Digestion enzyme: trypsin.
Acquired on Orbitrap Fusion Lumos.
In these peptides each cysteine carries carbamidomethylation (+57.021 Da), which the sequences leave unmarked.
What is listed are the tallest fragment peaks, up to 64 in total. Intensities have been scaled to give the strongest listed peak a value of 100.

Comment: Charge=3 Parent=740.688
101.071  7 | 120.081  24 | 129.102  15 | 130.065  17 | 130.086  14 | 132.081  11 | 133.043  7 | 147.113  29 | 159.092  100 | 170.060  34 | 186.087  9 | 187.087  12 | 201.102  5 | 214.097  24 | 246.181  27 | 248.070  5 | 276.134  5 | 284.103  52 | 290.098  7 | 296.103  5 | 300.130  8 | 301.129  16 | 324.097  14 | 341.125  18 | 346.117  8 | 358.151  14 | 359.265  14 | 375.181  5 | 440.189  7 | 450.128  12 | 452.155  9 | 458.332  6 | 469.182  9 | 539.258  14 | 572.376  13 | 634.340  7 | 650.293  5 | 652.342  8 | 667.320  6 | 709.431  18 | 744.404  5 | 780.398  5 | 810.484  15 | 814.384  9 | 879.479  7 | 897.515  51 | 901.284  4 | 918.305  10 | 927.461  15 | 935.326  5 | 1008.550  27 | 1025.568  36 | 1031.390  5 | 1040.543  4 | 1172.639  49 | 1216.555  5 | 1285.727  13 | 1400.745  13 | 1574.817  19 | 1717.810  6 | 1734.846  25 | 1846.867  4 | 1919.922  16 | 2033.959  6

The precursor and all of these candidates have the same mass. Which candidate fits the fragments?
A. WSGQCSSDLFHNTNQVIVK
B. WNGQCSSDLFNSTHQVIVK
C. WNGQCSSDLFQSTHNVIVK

Pick C, WNGQCSSDLFQSTHNVIVK.

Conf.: high, 99%
Labelled peaks: imm. W at 159.092; b2-NH3 at 284.103; y8 at 897.515; y10 at 1172.639; y9 at 1025.568; y1 at 147.113; y2 at 246.181; y9-NH3 at 1008.550; y15 at 1734.846; imm. F at 120.081; y14 at 1574.817; b3-NH3 at 341.125; y6 at 709.431; y17 at 1919.922; b2 at 301.129; y1-H2O at 129.102; y7 at 810.484; y1-NH3 at 130.086; b3 at 358.151; y3 at 359.265; y5 at 572.376; y12 at 1400.745; y11 at 1285.727; internal-CSSD at 450.128; b8-NH3 at 918.305; b4-NH3 at 469.182; internal-GQ at 186.087; internal-GQC at 346.117; internal-NGQ at 300.130; internal-SSD at 290.098; internal-STHN at 440.189; imm. C(cam) at 133.043; imm. Q at 101.071; y15-NH3 at 1717.810; y18 at 2033.959; y4 at 458.332; b8 at 935.326; b9-NH3 at 1031.390; internal-FQ at 276.134; internal-CS at 248.070